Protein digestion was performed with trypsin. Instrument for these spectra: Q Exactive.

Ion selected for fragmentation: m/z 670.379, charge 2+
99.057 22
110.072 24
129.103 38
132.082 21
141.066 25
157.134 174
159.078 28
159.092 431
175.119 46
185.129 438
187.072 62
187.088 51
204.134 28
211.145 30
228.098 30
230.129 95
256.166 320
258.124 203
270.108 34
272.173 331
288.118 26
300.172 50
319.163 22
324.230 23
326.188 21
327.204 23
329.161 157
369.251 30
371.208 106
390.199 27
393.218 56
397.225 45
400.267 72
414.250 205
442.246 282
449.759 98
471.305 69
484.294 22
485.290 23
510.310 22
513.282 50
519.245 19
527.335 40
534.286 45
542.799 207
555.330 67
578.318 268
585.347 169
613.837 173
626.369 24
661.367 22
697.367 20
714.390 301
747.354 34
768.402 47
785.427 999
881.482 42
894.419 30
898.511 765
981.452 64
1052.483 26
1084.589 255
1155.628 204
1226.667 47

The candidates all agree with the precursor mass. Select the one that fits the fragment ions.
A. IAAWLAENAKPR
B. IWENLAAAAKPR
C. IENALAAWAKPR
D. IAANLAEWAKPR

The answer is IAAWLAENAKPR, option A.

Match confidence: 99%
Marked peaks: a2 = 157.134; W immonium = 159.092; y1 = 175.119; b2 = 185.129; int AW-CO = 230.129; b3 = 256.166; int AW = 258.124; y2 = 272.173; int WL = 300.172; int AAW = 329.161; int AWL = 371.208; y7(2+) = 393.218; y3 = 400.267; a4 = 414.250; b4 = 442.246; y8(2+) = 449.759; y4 = 471.305; a5 = 527.335; y9-NH3(2+) = 534.286; y9(2+) = 542.799; b5 = 555.330; y10(2+) = 578.318; y5 = 585.347; y11(2+) = 613.837; b6 = 626.369; precursor-H2O(2+) = 661.367; y6-NH3 = 697.367; y6 = 714.390; y7-NH3 = 768.402; y7 = 785.427; y8-NH3 = 881.482; y8 = 898.511; y9 = 1084.589; y10 = 1155.628; y11 = 1226.667